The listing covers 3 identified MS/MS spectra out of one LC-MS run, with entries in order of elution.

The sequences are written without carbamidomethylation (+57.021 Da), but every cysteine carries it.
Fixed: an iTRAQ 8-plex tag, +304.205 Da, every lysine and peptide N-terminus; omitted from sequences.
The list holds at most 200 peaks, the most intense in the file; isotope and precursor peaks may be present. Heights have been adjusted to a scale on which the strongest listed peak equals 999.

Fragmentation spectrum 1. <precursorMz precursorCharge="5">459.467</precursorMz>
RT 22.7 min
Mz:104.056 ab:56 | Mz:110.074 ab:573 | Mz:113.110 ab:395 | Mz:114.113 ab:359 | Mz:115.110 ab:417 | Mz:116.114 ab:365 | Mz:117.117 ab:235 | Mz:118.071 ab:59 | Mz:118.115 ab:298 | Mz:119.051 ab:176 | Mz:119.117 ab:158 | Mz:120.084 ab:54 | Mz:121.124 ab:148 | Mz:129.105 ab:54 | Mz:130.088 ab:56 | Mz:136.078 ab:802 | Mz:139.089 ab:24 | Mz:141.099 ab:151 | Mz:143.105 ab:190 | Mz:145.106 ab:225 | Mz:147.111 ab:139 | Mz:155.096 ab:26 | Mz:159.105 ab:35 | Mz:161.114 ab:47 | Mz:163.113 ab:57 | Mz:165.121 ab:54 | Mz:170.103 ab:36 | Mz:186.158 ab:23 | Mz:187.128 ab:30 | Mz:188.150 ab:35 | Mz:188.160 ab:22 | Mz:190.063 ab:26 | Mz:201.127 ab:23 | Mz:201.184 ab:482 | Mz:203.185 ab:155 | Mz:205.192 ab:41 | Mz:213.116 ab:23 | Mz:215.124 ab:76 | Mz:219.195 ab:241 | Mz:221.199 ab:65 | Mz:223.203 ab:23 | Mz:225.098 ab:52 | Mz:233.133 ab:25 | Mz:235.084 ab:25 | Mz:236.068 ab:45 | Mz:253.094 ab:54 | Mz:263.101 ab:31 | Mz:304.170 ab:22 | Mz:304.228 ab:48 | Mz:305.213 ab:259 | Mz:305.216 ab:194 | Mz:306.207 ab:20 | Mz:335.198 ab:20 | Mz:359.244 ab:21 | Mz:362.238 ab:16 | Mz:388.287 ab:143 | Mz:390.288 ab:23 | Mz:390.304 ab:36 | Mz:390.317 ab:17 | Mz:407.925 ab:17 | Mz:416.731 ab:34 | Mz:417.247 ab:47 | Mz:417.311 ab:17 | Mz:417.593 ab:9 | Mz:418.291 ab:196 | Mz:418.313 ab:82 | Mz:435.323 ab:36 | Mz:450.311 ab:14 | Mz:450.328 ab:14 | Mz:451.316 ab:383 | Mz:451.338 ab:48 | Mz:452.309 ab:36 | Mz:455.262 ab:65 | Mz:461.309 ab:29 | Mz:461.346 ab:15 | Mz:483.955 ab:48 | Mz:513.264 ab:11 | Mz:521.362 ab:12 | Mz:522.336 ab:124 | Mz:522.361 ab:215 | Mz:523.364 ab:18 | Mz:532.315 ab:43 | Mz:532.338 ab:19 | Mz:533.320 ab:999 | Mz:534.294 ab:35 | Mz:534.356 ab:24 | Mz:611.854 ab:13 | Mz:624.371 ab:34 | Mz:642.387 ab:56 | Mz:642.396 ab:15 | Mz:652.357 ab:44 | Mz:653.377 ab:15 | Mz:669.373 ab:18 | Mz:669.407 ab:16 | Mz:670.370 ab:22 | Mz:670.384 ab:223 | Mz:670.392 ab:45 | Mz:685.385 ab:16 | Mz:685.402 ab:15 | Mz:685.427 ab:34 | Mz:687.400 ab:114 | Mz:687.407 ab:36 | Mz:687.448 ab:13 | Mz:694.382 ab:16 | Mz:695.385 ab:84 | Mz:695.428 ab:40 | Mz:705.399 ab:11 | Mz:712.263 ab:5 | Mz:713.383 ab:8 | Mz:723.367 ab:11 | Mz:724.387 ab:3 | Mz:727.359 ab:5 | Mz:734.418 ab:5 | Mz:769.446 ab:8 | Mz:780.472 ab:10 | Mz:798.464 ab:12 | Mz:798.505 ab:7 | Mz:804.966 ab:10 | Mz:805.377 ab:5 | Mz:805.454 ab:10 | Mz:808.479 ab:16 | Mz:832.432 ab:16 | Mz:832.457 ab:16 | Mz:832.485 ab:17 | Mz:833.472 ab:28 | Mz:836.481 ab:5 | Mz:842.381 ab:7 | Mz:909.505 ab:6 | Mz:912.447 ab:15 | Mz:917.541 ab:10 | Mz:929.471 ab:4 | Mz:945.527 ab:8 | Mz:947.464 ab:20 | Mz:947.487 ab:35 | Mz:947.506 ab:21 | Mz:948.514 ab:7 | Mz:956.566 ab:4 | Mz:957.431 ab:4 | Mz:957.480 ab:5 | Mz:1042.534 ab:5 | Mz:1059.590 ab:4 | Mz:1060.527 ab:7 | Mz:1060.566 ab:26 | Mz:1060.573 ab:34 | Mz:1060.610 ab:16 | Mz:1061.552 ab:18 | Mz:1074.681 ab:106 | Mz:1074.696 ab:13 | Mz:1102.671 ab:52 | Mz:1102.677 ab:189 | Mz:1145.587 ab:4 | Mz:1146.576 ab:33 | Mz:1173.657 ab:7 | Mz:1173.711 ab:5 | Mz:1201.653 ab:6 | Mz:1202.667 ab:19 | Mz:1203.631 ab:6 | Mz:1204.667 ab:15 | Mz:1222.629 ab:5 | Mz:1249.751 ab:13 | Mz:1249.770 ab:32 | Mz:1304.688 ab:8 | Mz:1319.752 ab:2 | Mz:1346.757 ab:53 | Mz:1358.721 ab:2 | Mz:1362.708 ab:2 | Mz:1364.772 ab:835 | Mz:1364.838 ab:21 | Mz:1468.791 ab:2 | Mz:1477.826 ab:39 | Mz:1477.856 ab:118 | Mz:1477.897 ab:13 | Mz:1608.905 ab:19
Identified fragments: y1 +K at 451.316; y2 +A at 522.361; y3 +Y at 685.427; b1 +I at 418.291; b2 +D at 533.320; b3 +H at 670.384; b4 +K at 1102.677; b5 +F at 1249.770; b5^3 at 417.247; b6 +D at 1364.772; b7 +L at 1477.856; b8 +M at 1608.905; b8^2 at 804.966; b3-H2O at 652.357; b6-H2O at 1346.757; a1 at 390.304; a3 at 642.387; a4 at 1074.681; internal DH-CO at 225.098; internal DH at 253.094; internal FD at 263.101; internal KFDL at 808.479; internal DHKF at 832.457; Imm-H at 110.074; Imm-Y at 136.078; whole tag at 305.213; tag reporter at 113.110; tag reporter at 114.113; tag reporter at 115.110; tag reporter at 116.114; tag reporter at 117.117; tag reporter at 118.115; tag reporter at 119.117; y2 13C at 523.364
Match: IDHKFDLMYAK
Match confidence: 0.99
Other contenders: none found

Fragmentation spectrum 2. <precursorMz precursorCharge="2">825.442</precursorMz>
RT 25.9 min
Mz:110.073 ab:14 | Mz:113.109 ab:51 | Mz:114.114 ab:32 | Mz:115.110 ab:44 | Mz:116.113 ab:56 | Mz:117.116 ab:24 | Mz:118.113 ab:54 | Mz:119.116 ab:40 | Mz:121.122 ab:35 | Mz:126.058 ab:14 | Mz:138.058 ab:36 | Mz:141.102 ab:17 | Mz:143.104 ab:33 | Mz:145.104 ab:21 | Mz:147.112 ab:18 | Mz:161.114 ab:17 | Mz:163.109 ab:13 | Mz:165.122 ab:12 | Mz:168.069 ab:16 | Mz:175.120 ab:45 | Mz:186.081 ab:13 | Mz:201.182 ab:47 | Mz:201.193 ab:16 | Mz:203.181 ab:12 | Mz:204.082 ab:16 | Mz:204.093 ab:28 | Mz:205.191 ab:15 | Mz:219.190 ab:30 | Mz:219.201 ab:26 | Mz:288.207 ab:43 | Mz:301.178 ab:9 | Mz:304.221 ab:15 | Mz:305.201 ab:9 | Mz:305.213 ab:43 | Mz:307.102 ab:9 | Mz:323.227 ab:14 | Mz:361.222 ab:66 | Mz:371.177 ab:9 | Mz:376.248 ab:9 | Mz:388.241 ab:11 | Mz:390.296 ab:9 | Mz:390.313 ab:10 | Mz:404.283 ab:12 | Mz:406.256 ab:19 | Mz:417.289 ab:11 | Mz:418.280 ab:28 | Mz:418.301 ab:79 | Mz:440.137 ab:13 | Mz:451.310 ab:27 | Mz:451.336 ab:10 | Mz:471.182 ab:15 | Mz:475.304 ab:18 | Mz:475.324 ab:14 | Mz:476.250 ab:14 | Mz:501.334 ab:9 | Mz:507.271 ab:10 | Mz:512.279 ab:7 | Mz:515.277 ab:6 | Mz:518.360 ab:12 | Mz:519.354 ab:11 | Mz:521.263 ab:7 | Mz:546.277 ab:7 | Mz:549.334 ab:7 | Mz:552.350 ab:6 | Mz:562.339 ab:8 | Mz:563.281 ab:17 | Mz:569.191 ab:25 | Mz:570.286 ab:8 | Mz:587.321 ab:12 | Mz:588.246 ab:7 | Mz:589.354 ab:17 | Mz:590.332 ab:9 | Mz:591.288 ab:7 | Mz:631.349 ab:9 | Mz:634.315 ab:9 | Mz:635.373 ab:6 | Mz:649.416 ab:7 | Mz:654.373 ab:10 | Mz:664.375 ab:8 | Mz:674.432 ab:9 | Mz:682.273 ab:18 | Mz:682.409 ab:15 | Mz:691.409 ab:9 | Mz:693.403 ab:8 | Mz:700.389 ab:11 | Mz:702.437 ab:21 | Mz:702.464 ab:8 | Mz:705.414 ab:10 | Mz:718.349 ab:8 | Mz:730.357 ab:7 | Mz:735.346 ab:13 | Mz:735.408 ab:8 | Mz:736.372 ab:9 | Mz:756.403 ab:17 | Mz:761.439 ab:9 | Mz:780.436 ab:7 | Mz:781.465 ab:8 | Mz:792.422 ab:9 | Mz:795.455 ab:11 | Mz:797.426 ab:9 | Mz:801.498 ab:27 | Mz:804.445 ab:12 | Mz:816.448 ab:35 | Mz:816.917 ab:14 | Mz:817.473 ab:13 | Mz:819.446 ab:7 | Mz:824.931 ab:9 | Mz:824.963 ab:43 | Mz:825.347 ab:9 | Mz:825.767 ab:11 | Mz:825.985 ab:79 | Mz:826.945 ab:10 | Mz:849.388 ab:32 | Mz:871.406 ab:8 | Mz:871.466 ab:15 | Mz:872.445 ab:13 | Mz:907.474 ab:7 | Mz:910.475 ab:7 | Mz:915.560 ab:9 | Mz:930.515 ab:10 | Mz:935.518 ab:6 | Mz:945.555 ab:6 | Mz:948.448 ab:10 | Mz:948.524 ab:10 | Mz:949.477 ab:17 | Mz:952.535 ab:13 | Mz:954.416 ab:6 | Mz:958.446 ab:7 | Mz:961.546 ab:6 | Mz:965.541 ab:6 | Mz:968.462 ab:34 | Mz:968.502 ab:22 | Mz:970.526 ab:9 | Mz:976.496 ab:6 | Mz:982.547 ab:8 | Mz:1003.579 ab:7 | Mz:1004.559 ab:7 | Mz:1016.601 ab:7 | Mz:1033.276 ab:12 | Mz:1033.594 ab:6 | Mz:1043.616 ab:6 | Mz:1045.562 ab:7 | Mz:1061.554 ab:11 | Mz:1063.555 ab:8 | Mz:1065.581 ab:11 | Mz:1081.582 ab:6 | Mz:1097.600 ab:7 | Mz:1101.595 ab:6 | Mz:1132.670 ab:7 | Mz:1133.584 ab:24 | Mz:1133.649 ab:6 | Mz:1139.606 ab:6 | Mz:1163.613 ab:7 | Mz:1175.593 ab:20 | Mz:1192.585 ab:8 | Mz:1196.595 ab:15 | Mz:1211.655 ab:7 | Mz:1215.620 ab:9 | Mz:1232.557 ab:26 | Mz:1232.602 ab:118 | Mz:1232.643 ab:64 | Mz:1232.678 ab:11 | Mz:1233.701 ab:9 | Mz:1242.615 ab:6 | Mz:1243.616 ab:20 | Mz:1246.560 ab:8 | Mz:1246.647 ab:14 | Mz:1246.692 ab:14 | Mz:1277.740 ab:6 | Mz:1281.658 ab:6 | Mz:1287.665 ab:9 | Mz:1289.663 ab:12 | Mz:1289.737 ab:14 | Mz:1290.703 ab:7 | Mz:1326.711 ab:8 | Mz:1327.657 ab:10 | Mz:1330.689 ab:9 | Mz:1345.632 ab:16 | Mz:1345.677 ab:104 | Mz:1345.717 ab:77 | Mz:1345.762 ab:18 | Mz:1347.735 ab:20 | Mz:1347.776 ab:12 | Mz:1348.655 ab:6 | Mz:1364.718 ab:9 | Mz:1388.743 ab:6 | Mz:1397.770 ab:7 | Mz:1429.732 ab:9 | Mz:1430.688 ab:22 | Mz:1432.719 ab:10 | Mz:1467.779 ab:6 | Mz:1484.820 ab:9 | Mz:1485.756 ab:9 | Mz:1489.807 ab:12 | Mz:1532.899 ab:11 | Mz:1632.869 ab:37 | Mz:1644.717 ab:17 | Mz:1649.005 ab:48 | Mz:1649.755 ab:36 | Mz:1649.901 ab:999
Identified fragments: y1 +R at 175.120; y3 +VS at 361.222; y4 +D at 476.250; y5 +S at 563.281; y6 +A at 634.315; y10 at 1061.554; y11 +N at 1175.593; y12 +G at 1232.643; b1 +I at 418.301; b2 +G at 475.324; b3 +N at 589.354; b4 +L at 702.437; b5 +V at 801.498; b6 +N at 915.560; b7 +T at 1016.601; y7-NH3 at 718.349; y12-NH3 at 1215.620; parent-H2O^2 at 816.448; whole tag at 305.213; tag reporter at 113.109; tag reporter at 114.114; tag reporter at 115.110; tag reporter at 116.113; tag reporter at 117.116; tag reporter at 118.113; tag reporter at 119.116; tag reporter at 121.122
Match: IGNLVNTASDVSR
Match confidence: 0.90
Other contenders: none found

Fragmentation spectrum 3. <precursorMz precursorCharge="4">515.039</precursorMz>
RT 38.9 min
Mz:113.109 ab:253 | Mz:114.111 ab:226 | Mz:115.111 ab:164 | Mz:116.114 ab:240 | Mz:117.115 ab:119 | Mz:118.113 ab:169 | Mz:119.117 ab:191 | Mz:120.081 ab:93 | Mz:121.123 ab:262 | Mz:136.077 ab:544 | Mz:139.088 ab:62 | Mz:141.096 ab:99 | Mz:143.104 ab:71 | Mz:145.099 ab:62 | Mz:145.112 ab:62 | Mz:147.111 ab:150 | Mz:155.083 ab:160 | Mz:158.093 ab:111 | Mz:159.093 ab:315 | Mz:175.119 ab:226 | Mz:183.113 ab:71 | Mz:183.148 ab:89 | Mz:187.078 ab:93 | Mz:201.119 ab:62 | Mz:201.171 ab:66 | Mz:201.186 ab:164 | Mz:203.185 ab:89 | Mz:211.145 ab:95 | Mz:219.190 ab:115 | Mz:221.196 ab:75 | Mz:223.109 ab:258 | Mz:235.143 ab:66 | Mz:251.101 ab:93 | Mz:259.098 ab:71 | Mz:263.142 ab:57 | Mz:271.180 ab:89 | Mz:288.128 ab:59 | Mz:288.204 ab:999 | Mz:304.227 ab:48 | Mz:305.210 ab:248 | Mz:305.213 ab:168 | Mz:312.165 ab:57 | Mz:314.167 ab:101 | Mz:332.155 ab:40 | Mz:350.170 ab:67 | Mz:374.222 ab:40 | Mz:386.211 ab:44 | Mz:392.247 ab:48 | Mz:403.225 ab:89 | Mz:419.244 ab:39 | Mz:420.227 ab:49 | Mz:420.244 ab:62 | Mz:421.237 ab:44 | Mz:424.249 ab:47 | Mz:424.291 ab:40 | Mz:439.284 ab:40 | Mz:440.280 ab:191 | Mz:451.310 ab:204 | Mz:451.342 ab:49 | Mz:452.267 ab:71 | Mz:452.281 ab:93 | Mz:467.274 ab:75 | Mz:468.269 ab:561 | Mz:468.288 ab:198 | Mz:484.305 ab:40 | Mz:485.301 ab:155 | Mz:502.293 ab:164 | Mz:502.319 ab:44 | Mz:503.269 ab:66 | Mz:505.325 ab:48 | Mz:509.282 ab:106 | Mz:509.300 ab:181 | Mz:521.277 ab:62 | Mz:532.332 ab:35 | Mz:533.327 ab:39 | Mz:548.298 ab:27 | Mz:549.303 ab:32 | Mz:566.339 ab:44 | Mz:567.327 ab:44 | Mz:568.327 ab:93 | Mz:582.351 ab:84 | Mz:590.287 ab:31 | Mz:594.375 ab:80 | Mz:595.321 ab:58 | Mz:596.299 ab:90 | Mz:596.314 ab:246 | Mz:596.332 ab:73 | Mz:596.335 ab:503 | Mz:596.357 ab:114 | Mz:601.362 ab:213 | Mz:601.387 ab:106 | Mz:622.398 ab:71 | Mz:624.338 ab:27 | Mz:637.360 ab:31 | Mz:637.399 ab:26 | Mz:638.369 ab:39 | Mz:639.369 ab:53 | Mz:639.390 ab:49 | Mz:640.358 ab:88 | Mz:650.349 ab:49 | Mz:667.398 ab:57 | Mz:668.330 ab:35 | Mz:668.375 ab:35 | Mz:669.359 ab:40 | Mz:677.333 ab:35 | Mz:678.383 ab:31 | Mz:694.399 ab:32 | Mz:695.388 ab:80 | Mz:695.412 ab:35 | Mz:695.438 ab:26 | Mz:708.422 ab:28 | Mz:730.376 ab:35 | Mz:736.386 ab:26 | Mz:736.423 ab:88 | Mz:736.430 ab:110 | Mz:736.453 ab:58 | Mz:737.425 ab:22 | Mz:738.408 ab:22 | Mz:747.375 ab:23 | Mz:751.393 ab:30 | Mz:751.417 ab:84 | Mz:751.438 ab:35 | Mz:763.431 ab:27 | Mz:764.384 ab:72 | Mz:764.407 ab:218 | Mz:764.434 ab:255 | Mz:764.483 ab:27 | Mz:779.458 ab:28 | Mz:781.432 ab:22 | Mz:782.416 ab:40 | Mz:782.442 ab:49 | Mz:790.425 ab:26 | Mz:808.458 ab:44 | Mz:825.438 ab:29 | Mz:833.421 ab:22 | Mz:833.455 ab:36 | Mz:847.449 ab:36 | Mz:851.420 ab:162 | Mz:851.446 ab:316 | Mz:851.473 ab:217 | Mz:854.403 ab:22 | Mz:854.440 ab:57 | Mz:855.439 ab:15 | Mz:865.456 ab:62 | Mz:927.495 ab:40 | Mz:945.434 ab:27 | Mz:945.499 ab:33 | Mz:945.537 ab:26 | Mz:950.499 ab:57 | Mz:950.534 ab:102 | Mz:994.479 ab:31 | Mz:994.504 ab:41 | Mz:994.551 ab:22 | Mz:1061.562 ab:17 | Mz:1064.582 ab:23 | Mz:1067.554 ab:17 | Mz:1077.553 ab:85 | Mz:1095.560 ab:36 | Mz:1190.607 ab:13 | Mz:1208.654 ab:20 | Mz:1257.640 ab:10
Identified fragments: y1 +K at 451.310; y2 +M at 582.351; y3 +G at 639.390; y4 +P at 736.430; y7^2 +TLI at 532.332; b1 +F at 452.281; b2 +G at 509.300; b3 +L at 622.398; b4 +E at 751.417; b5 +G at 808.458; b6 +G at 865.456; b7 +E at 994.504; b8 +T at 1095.560; b9 +L at 1208.654; b5-H2O at 790.425; b6-H2O at 847.449; b8-H2O at 1077.553; b9-H2O at 1190.607; a1 at 424.291; whole tag at 305.210; tag reporter at 113.109; tag reporter at 114.111; tag reporter at 115.111; tag reporter at 116.114; tag reporter at 117.115; tag reporter at 118.113; tag reporter at 119.117
Match: FGLEGGETLIPGMK
Match confidence: 0.90
Other contenders: none found
Apparently also in the isolation window: YQVSYVVDLR/3 at m/z 515.95, with y1 at 175.119; y2 at 288.204; y3 at 403.225; y4 at 502.293; b2 at 596.332; y5 at 601.362; b5 at 945.499

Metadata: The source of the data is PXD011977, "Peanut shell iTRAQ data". In terms of species, the sample is from Arachis hypogaea. Sample details: run type: fraction series; material: shell; extract: high-pH reversed-phase peptide fraction; itraq channels: mixed treatment conditions. Enzyme: trypsin. Acquisition was done on TripleTOF 5600.